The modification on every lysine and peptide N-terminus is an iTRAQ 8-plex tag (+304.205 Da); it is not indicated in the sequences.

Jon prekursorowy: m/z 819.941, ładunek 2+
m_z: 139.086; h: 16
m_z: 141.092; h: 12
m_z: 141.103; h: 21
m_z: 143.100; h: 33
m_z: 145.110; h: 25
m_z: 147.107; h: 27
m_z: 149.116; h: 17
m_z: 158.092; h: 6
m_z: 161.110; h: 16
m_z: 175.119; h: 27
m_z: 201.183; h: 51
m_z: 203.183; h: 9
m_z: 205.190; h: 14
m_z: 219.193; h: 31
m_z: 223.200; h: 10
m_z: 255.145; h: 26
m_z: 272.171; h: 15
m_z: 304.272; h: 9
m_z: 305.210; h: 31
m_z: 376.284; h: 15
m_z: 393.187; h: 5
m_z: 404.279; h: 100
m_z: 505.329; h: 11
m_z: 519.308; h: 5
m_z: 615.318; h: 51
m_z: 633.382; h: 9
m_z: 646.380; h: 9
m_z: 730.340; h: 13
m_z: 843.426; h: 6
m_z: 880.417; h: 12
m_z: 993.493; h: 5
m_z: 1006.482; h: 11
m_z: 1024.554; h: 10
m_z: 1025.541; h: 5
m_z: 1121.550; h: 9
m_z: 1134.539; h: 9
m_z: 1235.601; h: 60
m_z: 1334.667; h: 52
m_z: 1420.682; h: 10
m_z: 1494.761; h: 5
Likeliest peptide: VTQYIDANGTPR - 0.99
PTMs: only the fixed ones; Theoretical neutral mass: 1637.8680 Da; Matched intensity: 49%; Backbone bonds with an ion: 8 of 11; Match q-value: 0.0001
Annotated peaks:
158.092: y1-NH3
175.119: y1
255.145: y2-NH3
272.171: y2
305.210: cleaved tag
376.284: a1
404.279: b1
505.329: b2
615.318: y6
633.382: b3
730.340: y7
843.426: y8
1006.482: y9
1024.554: b6
1134.539: y10
1235.601: y11
Likely interfering peptide: VNQIGTVTESMR [z=2] - y3 393.187, b3 646.380, y8 880.417, y9 993.493, y10 1121.550

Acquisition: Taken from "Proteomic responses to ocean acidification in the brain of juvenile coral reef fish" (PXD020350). The specimen is from Acanthochromis polyacanthus. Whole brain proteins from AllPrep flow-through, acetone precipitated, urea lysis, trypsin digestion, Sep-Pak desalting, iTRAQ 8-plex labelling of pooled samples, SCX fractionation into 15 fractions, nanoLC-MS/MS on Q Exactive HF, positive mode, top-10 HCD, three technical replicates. Sample details: material: whole brain; time: juvenile, 5 weeks old; extract: protein, tryptic peptides, SCX fractionated; mixed channels: control and elevated CO2 (short-term, long-term, inter-generational) for sensitive and tolerant parental phenotypes. Peptides were produced with trypsin as the protease. The data come from Q Exactive HF.